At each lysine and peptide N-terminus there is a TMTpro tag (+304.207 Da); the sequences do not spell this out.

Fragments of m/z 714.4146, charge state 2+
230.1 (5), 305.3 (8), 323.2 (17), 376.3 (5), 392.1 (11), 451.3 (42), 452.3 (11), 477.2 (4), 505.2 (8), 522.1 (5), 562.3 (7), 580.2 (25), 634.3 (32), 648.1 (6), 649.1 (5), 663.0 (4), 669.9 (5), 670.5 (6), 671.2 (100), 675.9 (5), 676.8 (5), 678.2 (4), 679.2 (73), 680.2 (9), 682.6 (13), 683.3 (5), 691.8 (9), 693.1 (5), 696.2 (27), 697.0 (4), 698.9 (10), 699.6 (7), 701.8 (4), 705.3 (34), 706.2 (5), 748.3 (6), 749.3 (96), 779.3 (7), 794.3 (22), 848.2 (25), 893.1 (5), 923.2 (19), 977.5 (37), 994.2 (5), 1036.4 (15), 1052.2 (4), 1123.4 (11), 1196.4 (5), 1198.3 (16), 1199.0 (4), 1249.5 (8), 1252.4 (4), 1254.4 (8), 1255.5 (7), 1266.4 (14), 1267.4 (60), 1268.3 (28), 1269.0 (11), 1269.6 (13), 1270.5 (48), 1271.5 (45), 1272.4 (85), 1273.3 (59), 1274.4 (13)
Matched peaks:
ion	m/z
b1	392.1
y1	451.3
y1 isotope	452.3
a2	477.2
b2	505.2
y2-H2O	562.3
y2	580.2
b3	634.3
y3	679.2
y3 isotope	680.2
p-H2O^2+	705.3
b4	749.3
y4	794.3
b5	848.2
y5	923.2
b6	977.5
y6	1036.4
Likeliest peptide: SLEDVEK 0.99
Formula: C50[13C]14H108N10[15N]4O21
Theoretical neutral mass: 1426.8165 Da
Explained intensity: 39%
Backbone bonds with an ion: 6 of 6
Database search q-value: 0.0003
Source protein: Gp3.3 (3.3, B6V2N6)
Location: 10-16
Organism: Bacillus phage
Order not fixed by the main ion series: none

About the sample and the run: Taxonomy: Bacillus phage SPO1. Recorded for this sample: material: phage-infected cell lysate; extract: soluble protein after heat treatment (PISA); multiplexed conditions: buffer control, 3′3′-cGAMP 200 µM, 3′3′-cGG 200 µM; heat gradient 48–58 °C. The peptides come from proteins digested with trypsin. Precursors were fragmented using CID; instrument: Orbitrap Eclipse. Fragment tolerance: 0.5 m/z.